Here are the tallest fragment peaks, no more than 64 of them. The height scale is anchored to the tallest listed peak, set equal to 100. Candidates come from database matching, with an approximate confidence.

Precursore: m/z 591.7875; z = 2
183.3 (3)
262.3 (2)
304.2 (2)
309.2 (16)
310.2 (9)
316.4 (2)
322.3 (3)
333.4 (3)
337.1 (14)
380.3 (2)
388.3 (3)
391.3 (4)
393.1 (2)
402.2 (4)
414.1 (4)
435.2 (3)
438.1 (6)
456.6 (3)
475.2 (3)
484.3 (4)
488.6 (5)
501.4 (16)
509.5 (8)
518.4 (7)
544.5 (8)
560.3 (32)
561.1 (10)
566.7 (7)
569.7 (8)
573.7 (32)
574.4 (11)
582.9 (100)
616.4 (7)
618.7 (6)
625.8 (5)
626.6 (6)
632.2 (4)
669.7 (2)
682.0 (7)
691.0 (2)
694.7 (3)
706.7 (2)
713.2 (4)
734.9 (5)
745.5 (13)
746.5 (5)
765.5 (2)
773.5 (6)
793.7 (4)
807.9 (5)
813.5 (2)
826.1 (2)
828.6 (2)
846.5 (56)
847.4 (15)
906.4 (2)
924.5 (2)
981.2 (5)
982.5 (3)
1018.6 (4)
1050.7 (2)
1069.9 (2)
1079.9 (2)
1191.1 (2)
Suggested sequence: [Delta:H(2)C(2)]-FYTEDSPGLK, low, 55%; else another sequence or form, low, 45%
Neutral mass: 1181.560 Da
Fragment annotation: 309.2: a2, 337.1: b2, 414.1: y4, 438.1: b3, 484.3: y5-NH3, 501.4: y5, 582.9: prec-H2O++, 616.4: y6, 745.5: y7, 746.5: y7 13C, 846.5: y8, 847.4: y8 13C, 1018.6: b9-H2O

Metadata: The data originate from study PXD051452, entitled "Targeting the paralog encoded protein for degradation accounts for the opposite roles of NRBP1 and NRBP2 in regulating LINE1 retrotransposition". This sample is of Homo sapiens origin. Conditions of this sample: strain: MCF-7; material: cells; extract: immunoprecipitate, in-gel trypsin digest. Protease: trypsin. Fragment m/z values are accurate only to about 0.5.